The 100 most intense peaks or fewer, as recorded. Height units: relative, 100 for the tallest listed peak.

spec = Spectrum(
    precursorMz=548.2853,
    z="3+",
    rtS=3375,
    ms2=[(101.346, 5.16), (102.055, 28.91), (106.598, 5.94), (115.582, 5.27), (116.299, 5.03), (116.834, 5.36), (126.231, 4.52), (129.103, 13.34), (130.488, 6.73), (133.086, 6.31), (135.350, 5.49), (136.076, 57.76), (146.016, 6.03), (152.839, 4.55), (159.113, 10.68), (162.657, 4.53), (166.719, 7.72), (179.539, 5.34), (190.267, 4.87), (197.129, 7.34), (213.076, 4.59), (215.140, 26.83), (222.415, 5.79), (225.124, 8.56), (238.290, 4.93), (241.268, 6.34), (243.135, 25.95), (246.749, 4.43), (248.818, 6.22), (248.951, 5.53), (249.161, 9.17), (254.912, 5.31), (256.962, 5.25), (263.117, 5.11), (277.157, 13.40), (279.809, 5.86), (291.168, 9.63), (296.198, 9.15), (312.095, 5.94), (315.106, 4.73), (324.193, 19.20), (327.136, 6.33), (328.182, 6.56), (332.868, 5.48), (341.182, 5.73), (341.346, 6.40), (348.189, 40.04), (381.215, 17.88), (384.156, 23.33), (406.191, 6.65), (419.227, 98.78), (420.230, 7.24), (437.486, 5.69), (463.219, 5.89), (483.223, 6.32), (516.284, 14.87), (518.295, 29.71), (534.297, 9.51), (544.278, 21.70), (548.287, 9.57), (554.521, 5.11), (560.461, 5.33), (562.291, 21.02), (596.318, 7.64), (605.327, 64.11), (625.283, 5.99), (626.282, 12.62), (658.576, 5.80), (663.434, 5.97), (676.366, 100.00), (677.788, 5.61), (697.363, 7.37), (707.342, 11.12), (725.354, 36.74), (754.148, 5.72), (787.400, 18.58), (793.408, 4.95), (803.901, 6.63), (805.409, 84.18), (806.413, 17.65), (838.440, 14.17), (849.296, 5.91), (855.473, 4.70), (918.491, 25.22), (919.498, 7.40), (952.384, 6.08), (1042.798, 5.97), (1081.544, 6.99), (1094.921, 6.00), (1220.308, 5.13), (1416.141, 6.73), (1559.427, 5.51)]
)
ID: ELVGYYIEASVAGSGK
Confidence: secure, 99%
Modifications: none
Precursor mass error: +5.5 ppm
Explained intensity: 71%
Bonds covered: 10 of 15
Protein's organism: Homo sapiens
Stretches of unproven order: E1-L2, V3-Y5, S14-K16
Fragment annotation: 291.168 [y3], 348.189 [y4], 419.227 [y5], 518.295 [y6], 605.327 [y7], 676.366 [y8], 805.409 [y9], 918.491 [y10], 243.135 [b2], 562.291 [b5], 725.354 [b6], 838.440 [b7], 129.103 [y1-H2O], 787.400 [y9-H2O], 225.124 [b2-H2O], 324.193 [b3-H2O], 381.215 [b4-H2O], 544.278 [b5-H2O], 707.342 [b6-H2O], 102.055 [a1], 215.140 [a2], 534.297 [a5], 697.363 [a6], 548.287 [precursor 3+], 249.161 [internal-YI-CO], 277.157 [internal-YI], 327.136 [internal-YY], 384.156 [internal-GYY], 483.223 [internal-VGYY], 136.076 [Imm-Y], 420.230 [y5 isotope], 806.413 [y9 isotope], 919.498 [y10 isotope]

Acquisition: The material is from Homo sapiens. Conditions of this sample: clinical group: histologically normal; time: adult; material: heart; extract: basic reversed-phase peptide fractionation; method: basic reversed-phase fractionation, LTQ Orbitrap Velos; fraction: 12. enzyme=trypsin. Fragmented by HCD.